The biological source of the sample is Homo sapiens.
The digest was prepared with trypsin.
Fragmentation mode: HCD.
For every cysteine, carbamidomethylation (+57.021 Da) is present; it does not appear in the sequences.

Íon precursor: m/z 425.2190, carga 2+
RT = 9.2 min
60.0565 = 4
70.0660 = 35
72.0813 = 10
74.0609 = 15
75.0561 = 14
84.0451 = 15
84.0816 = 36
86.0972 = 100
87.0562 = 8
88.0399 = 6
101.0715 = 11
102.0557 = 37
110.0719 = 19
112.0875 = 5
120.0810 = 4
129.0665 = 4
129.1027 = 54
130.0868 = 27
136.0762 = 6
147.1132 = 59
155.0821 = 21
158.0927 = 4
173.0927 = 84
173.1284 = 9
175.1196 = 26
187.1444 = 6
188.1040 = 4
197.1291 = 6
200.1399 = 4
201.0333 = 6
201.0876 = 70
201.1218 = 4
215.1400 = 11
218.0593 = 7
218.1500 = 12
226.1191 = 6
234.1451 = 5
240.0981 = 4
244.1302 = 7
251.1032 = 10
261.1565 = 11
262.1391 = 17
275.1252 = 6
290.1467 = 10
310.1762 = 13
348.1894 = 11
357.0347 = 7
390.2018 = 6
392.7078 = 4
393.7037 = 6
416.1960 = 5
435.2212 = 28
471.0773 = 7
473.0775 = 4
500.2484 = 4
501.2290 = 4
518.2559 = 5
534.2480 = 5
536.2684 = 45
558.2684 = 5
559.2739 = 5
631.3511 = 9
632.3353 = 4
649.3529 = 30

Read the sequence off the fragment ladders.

The precursor, m/z 425.2190 with charge state 2+, has neutral mass 848.423 Da.

y series, reading in from the C-terminus, initial value water plus a proton (19.018):
y1 147.1132: +128.0954 = K
y2 261.1565: +114.0433 = N
y3 348.1894: +87.0329 = S
y4 435.2212: +87.0318 = S
y5 536.2684: +101.0472 = T
y6 649.3529: +113.0845 = L/I
Remainder from the last y ion to MH+: 200.08 = tentatively A + E, order unknown

What the steps support is (200.08 Da)LTSSNK; they leave the rest open. Each L may be isoleucine.

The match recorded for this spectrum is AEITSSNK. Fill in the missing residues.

The gap of 200.08 is AE, calculated 200.080.
Calculated mass 848.424 Da; observed 848.423 Da.

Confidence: high
Peak identities: 74.0609 (Imm-T) | 84.0451 (Imm-E-H2O) | 84.0816 (Imm-K-NH3) | 86.0972 (Imm-L/I) | 87.0562 (Imm-N) | 102.0557 (Imm-E) | 129.1027 (y1-H2O) | 130.0868 (y1-NH3) | 147.1132 (y1) | 173.0927 (a2) | 187.1444 (internal IT-CO) | 197.1291 (internal IT-H2O) | 201.0876 (b2) | 215.1400 (internal IT) | 244.1302 (y2-NH3) | 261.1565 (y2) | 348.1894 (y3) | 435.2212 (y4) | 518.2559 (y5-H2O) | 536.2684 (y5) | 649.3529 (y6)